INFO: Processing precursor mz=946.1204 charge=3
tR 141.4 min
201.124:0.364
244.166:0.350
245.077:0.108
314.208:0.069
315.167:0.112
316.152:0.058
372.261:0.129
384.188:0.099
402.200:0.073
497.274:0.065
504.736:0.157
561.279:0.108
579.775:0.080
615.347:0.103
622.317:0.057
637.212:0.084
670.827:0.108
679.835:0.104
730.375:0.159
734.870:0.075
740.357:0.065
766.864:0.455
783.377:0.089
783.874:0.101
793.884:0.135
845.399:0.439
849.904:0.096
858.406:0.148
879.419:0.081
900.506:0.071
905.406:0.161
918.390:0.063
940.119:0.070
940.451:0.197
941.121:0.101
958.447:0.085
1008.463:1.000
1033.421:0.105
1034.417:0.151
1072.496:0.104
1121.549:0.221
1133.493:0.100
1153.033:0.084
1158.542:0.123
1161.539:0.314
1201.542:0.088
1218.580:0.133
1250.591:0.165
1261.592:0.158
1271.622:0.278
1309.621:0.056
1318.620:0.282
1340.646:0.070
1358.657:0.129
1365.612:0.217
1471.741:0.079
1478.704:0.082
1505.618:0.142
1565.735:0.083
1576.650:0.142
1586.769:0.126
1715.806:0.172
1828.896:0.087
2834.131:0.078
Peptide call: SLNSLNEERDISLDEIYDDNEKPK
ID confidence: firm, 99%
Molecular formula: C119H190N32O48; Error: -0.6 ppm; Intensity explained: 76%; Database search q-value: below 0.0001; Observed mass: 2835.339 Da
Peak labels: 244.166 [y2 +PK]; 372.261 [y3 +K]; 615.347 [y5 +NE]; 730.375 [y6 +D]; 845.399 [y7 +D]; 1008.463 [y8 +Y]; 504.736 [y8++]; 1121.549 [y9 +I]; 561.279 [y9++]; 1250.591 [y10 +E]; 1365.612 [y11 +D]; 1478.704 [y12 +L]; 1565.735 [y13 +S]; 783.377 [y13++]; 1161.539 [y19++]; 1261.592 [y21++ +SL]; 1318.620 [y22++ +N]; 879.419 [y22+++]; 201.124 [b2 +SL]; 315.167 [b3 +N]; 402.200 [b4 +S]; 1158.542 [b10]; 579.775 [b10++]; 1271.622 [b11 +I]; 1358.657 [b12 +S]; 679.835 [b12++]; 1471.741 [b13 +L]; 1586.769 [b14 +D]; 793.884 [b14++]; 1715.806 [b15 +E]; 858.406 [b15++]; 1828.896 [b16 +I]; 1153.033 [y19-NH3++]; 1309.621 [y22-H2O++]; 384.188 [b4-H2O]; 497.274 [b5-H2O]; 740.357 [b7-H2O]; 1340.646 [b12-H2O]; 670.827 [b12-H2O++]; 940.119 [prec-H2O+++]; 940.451 [prec-NH3+++]; 245.077 [int(DE)]; 314.208 [int(ISL)]; 316.152 [int(DIS)]; 783.874 [y13++ M+1]

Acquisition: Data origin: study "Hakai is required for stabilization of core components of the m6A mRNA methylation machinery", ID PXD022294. The sample material stems from Drosophila melanogaster. Experimental condition: strain: S2R+; material: cells; genotype: control knockdown (lacZ dsRNA). Enzyme: trypsin. Note that the data were acquired on Q Exactive Plus with HCD fragmentation.